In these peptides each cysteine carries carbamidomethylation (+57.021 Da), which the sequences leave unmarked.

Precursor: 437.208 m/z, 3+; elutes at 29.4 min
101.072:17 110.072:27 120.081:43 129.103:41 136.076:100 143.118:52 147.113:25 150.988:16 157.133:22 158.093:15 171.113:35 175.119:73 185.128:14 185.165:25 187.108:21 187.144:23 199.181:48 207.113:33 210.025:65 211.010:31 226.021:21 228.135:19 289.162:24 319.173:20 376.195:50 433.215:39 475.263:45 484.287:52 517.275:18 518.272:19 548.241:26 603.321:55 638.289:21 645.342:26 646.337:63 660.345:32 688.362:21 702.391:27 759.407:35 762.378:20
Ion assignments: 175.119: y1 +R | 319.173: y3 +SG | 376.195: y4 +G | 433.215: y5 +G | 548.241: y6 +D | 484.287: b4 | 762.378: b6 +YD | 158.093: y1-NH3 | 136.076: imm(Y)
Sequence: IRVDYDDGGSGR (99%)
Formula: C53H84N18O21 | Theoretical neutral mass: 1308.6058 Da | Explained intensity: 29% | Bond coverage: 6 of 11 | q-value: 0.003 | Protein: Similar to arginine/serine-rich splicing factor 7 (Esi_0638_0002, D7G5E4) | Neutral mass: 1308.602 Da

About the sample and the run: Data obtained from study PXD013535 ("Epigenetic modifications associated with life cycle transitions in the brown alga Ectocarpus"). Derived from Ectocarpus siliculosus. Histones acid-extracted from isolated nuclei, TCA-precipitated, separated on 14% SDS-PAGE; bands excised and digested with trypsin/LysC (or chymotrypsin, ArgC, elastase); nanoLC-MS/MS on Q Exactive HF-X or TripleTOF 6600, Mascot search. Recorded for this sample: strain: Ec32; material: histones from isolated nuclei; extract: acid-extracted histones, SDS-PAGE gel band, protease digest. Protein digestion was performed with trypsin. These are HCD spectra acquired on Q Exactive HF-X.